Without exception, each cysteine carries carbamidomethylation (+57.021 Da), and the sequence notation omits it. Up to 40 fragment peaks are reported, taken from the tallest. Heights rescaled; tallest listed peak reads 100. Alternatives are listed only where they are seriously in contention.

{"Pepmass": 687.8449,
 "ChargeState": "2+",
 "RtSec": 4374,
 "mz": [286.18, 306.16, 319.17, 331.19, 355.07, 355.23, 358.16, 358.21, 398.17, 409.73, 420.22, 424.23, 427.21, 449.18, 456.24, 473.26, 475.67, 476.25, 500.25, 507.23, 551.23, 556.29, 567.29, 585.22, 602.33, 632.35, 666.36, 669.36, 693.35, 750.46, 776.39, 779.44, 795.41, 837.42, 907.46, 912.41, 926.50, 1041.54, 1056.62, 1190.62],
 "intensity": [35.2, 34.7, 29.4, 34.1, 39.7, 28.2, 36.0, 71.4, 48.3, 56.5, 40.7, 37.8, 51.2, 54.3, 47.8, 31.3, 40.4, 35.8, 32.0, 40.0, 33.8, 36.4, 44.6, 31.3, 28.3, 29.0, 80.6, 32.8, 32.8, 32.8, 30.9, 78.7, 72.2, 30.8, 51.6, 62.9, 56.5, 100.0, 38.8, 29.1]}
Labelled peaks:
* 420.22 = y4
* 567.29 = y5
* 666.36 = y6
* 779.44 = y7
* 926.50 = y8
* 1041.54 = y9
* 449.18 = b3
* 306.16 = a2
Sequence: WFDFLVFSASR
Certainty: secure
Lower-ranked matches: n/a
Modifications: none
Chemical formula: C68H91N15O16
Theoretical neutral mass: 1373.6768 Da
Mass error: -1.1 ppm
Explained intensity: 28%
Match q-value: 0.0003
Precursor neutral mass: 1373.675 Da
Stretches of unproven order: W1-F2, S8-R11

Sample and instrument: Species of origin: Arabidopsis thaliana. enzyme=trypsin. The spectra were recorded on maXis.